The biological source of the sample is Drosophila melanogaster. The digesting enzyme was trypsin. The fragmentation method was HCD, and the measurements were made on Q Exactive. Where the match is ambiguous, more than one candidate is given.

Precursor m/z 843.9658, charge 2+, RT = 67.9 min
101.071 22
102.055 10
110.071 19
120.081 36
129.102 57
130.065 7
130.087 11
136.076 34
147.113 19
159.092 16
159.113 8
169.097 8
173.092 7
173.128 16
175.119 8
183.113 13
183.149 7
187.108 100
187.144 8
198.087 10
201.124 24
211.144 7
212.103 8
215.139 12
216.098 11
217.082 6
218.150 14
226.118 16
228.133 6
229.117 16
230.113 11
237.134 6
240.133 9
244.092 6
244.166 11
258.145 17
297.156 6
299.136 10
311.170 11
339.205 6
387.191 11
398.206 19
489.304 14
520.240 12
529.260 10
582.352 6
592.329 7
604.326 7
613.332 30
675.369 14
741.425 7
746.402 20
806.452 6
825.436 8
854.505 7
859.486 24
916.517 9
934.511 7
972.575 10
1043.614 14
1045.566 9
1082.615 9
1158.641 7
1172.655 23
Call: VTQSVEAILAADSAIAK
Match probability: 99%
PTMs: none
Molecular formula: C73H127N19O26
Cleavages seen: 11 of 16
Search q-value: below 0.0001
Taxon: Drosophila melanogaster
Observed mass: 1685.917 Da
Order not shown by the fragments: V1-T2, Q3-V5, S13-I15
Matched peaks: 101.071 (imm(Q)); 102.055 (imm(E)); 129.102 (y1-H2O+); 130.087 (y1-NH3+); 147.113 (y1+); 173.128 (a2+); 183.113 (b2-H2O+); 201.124 (b2+); 218.150 (y2+); 311.170 (b3-H2O+); 387.191 (internal-SVEA); 398.206 (b4-H2O+); 489.304 (y5+); 604.326 (y6+); 675.369 (y7+); 746.402 (y8+); 859.486 (y9+); 972.575 (y10+); 1043.614 (y11+); 1172.655 (y12+)